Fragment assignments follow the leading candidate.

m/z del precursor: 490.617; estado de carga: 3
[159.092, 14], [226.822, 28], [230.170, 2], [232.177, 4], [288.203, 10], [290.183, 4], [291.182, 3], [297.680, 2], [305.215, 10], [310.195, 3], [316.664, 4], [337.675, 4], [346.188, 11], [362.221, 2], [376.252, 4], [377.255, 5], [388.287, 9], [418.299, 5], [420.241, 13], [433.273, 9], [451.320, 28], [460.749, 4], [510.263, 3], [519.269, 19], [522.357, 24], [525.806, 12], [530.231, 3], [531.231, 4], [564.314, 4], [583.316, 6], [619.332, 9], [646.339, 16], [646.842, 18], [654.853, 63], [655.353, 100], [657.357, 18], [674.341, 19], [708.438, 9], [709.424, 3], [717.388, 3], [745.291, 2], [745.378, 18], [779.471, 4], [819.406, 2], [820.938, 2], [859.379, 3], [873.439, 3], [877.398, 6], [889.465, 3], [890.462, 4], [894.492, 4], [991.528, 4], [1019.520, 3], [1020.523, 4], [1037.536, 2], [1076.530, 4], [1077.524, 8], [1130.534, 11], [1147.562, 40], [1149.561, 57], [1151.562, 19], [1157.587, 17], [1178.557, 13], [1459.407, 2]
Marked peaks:
159.092	immonium W
305.215	intact tag
337.675	b3-NH3++
346.188	b3++
420.241	b1
451.320	y1
510.263	b6++
522.357	y2
525.806	y6++
674.341	b3-NH3
708.438	y3
745.378	b4-NH3
779.471	y4
894.492	y5
991.528	a6
1019.520	b6
1020.523	b6 M+1
Ranked matches:
1. [TMTpro]-DRDAWAK[TMTpro] (secure, 99%)
Modifications: a TMTpro tag on the N-terminus and a TMTpro tag on K7 | Theoretical neutral mass: 1468.8284 Da | Intensity explained: 24% | Bond coverage: 6 of 6 | Stretches of unproven order: none

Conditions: The peptides result from digestion with trypsin. MS used: Orbitrap Fusion Lumos.